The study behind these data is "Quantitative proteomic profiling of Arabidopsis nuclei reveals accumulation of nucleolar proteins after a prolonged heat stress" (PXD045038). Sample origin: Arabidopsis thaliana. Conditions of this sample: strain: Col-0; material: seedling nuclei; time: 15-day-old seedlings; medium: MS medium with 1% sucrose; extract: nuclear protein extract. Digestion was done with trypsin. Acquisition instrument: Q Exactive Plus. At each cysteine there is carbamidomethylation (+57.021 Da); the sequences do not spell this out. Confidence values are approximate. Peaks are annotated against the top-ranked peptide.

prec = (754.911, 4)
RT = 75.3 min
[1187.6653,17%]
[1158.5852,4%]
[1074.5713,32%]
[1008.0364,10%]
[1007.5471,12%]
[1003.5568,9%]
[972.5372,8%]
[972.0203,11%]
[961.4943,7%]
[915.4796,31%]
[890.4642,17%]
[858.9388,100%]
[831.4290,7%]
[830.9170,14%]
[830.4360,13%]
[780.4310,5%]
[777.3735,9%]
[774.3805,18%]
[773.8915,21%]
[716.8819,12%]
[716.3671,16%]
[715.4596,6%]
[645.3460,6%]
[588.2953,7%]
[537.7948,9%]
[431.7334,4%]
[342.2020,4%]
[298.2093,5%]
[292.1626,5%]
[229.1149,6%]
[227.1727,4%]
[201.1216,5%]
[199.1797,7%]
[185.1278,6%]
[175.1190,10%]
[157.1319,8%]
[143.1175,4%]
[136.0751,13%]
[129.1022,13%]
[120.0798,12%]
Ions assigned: y1 +R (175.1190); y6 (715.4596); y10++ (588.2953); y12++ +E(me)L (716.3671); y13++ +D (773.8915); y14++ +L (830.4360); y15++ +G (858.9388); y16++ +L (915.4796); y17++ +I (972.0203); y18++ +A (1007.5471); b2 +YK (292.1626); b6 (777.3735); b7 +I (890.4642); b8 +I (1003.5568); b9 +A (1074.5713); b9++ (537.7948); b10 +I (1187.6653); y10-NH3 (1158.5852); int IA-CO (157.1319); int IA (185.1278); int II-CO (199.1797); int LS (201.1216); int II (227.1727); int IIA (298.2093); int DII (342.2020); imm(Y) (136.0751)
Peptide call: YKELQDIIAILGLDE(me)LSEEDRLTVAR
Assignment confidence: 60%
Other candidates: YKELQDIIAILGLDELSE(me)EDRLTVAR - 10%; YKELQDIIAILGLDELSEE(me)DRLTVAR - 10%
Species: Arabidopsis thaliana